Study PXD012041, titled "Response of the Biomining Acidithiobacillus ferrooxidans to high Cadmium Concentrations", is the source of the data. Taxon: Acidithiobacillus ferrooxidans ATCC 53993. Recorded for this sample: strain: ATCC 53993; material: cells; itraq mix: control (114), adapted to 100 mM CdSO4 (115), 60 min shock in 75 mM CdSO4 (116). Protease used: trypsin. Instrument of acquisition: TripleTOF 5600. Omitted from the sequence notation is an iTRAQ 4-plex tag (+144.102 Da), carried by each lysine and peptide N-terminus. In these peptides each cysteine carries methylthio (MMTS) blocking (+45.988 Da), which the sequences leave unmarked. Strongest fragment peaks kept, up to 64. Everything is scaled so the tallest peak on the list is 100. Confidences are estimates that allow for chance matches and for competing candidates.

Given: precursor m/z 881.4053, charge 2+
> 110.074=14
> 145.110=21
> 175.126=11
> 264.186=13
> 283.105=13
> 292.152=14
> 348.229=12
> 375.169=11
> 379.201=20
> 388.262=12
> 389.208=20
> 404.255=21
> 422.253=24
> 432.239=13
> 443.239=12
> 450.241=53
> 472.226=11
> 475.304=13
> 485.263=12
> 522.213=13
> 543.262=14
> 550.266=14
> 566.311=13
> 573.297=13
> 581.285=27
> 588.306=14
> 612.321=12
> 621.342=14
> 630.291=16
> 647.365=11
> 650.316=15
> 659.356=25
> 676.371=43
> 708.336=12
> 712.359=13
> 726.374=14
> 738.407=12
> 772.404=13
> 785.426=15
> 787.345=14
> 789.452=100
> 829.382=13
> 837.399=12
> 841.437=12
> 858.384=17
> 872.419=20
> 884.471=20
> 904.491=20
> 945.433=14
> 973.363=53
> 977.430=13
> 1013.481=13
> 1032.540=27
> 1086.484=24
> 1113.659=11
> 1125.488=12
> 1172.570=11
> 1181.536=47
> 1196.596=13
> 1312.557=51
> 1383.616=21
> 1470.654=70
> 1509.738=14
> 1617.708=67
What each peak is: cleaved tag at 145.110, a1 at 264.186, b2 at 379.201, a3 at 422.253, b3-18 at 432.239, b3 at 450.241, b4 at 581.285, y5-17 at 659.356, y5 at 676.371, y6 at 789.452, precursor-18^2 at 872.419, y7 at 904.491, b8 at 973.363, y9 at 1032.540, y10 at 1181.536, y11 at 1312.557, y12 at 1383.616, y13 at 1470.654
Likeliest peptide: FSAMCGADIPQYLR, 0.99
Elemental formula: C74[13C]3H120N19[15N]O21S3; Calculated monoisotopic mass: 1760.8170 Da; Explained intensity: 49%; Protein match: Methylenetetrahydrofolate reductase (metF, A0A2W1KJ38); Species: Acidithiobacillus ferrooxidans; Observed mass: 1760.796 Da; Stretches of unproven order: G6-A7, P10-R14